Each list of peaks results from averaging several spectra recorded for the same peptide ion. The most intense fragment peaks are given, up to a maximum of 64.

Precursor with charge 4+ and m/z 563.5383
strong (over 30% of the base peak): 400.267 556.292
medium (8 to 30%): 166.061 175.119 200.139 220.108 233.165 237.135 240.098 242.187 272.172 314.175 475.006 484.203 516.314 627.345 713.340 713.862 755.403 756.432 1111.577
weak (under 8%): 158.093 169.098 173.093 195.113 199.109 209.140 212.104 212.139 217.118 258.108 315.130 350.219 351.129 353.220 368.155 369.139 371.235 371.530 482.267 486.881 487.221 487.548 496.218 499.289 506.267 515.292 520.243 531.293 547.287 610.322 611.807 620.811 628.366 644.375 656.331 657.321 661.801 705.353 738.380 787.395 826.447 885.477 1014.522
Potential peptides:
1) KLEQQQANAEPEEQIDPRK (99%)
Monoisotopic mass: 2250.1240 Da
Share of listed intensity explained: 60%
Bond coverage: 14 of 18
Stretches of unproven order: K1-L2, Q14-I15, P17-K19
Assignments:
- y3, 400.267
- y9 2+, 556.292
- y9, 1111.577
- b5 2+, 314.175
- int(EQ-H2O), 240.098
- y12 2+, 713.340
- int(PEEQ), 484.203
- b2, 242.187
- b6, 755.403
- b5, 627.345
- y6, 756.432
- y10-H2O 2+, 611.807
- y7, 885.477
- b5-NH3, 610.322
- b4, 499.289
- b3, 371.235
- y4, 515.292
- y8, 1014.522
- b3-H2O, 353.220
- b6-NH3, 738.380
- int(NAE), 315.130
- y11 2+, 656.331
- b4-NH3, 482.267
- b9 2+, 506.267
- b7, 826.447
- int(EQ), 258.108
- y9-H2O 2+, 547.287
- y10 2+, 620.811

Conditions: Species: Escherichia coli. Dissociation method: HCD.